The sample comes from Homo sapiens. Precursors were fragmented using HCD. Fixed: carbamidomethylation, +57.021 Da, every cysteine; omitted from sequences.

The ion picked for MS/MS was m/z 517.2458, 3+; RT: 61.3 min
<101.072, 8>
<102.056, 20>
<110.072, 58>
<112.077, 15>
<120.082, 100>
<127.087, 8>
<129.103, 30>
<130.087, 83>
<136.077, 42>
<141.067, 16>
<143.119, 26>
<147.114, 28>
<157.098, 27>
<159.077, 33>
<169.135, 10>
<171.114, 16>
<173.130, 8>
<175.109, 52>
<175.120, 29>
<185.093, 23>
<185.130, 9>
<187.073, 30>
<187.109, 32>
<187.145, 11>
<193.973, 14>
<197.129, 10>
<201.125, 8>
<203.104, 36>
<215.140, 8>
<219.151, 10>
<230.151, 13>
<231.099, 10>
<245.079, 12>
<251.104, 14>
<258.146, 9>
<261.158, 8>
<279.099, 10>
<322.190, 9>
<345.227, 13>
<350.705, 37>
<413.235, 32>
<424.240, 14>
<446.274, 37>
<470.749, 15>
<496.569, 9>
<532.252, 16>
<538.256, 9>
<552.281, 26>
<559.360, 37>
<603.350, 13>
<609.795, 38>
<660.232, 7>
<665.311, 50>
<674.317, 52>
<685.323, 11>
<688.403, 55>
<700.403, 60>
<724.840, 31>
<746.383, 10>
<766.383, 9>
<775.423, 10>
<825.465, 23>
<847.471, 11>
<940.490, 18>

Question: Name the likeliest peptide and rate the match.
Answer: TTEDYDHEITGLR, probability 0.99

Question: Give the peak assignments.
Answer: {"imm E": 102.056, "imm H": 110.072, "imm Y": 136.077, "internal TG-H2O": 141.067, "internal GL-CO": 143.119, "internal TG": 159.077, "internal GL": 171.114, "a2": 175.109, "y1": 175.120, "b2-H2O": 185.093, "internal IT-CO": 187.145, "internal IT-H2O": 197.129, "b2": 203.104, "internal IT": 215.140, "internal TE": 231.099, "internal ED": 245.079, "internal DY-CO": 251.104, "internal DY": 279.099, "y3": 345.227, "y7^2": 413.235, "y4": 446.274, "y8^2": 470.749, "y9^2": 552.281, "y5": 559.360, "y10^2": 609.795, "y11-H2O^2": 665.311, "y11^2": 674.317, "y6": 688.403, "y12^2": 724.840, "y7": 825.465, "y8": 940.490}

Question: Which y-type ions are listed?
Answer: y1, y3, y4, y5, y6, y7, y8, y9, y10, y11 and y12.

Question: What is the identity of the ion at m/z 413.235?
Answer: Peak m/z 413.235 -> y7^2: the last 7 residues (HEITGLR), charge 2+.